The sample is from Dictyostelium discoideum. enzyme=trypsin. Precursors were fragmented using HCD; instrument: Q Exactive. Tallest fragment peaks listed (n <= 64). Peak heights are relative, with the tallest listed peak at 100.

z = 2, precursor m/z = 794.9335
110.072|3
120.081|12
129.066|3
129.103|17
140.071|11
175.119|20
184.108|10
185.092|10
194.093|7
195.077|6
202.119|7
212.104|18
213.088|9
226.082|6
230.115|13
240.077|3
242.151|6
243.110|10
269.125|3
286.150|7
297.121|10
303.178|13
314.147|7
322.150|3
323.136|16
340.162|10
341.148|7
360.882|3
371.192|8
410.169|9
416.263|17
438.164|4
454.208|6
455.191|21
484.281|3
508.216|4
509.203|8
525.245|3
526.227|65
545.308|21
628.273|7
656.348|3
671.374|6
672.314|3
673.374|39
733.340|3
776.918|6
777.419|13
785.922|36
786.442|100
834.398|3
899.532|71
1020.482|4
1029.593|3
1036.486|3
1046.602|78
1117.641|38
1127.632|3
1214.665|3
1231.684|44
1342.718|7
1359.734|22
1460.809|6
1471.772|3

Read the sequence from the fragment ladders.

The neutral mass of the precursor (m/z 794.9335, 2+) is 1587.852 Da.

Start at 19.018 (water plus a proton) and follow the y series from the C-terminus:
y1 175.119: +156.101 = R
y2 303.178: +128.059 = Q
y3 416.263: +113.085 = L/I
y4 545.308: +129.045 = E
y6 786.442: +241.134 = possibly L/I + Q (order not shown)
y7 899.532: +113.090 = L/I
y8 1046.602: +147.070 = F
y9 1117.641: +71.039 = A
y10 1231.684: +114.043 = N
y11 1359.734: +128.050 = Q
Going from the last y ion to the whole peptide (MH+): 229.13 = possibly K + T, or Q + T (order not shown)

That gives [229.13]QNAFL[241.134]ELQR; these steps do not settle the rest. L stands for leucine or isoleucine, which have the same mass.

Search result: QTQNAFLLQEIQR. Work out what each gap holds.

Gap 229.13 -> QT (229.106)
Gap 241.134 -> LQ (241.143)
Calculated mass 1587.837 Da; observed 1587.852 Da.

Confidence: 0.99
Fragment ions: [(786.442, "y6"), (1046.602, "y8"), (899.532, "y7"), (526.227, "b5-NH3"), (1231.684, "y10"), (1117.641, "y9"), (785.922, "prec-H2O(2+)"), (1359.734, "y11"), (545.308, "y4"), (455.191, "b4-NH3"), (175.119, "y1"), (212.104, "b2-H2O"), (416.263, "y3"), (230.115, "b2"), (303.178, "y2"), (120.081, "immonium F"), (340.162, "b3-H2O"), (243.110, "internal-QN"), (213.088, "b2-NH3"), (371.192, "internal-LQE"), (341.148, "b3-NH3"), (286.150, "y2-NH3"), (1342.718, "y11-NH3"), (314.147, "internal-QNA"), (202.119, "a2"), (454.208, "b4-H2O"), (242.151, "internal-LQ"), (671.374, "y11-H2O(2+)"), (525.245, "b5-H2O"), (672.314, "b6-H2O"), (484.281, "internal-LLQE"), (1214.665, "y10-NH3")]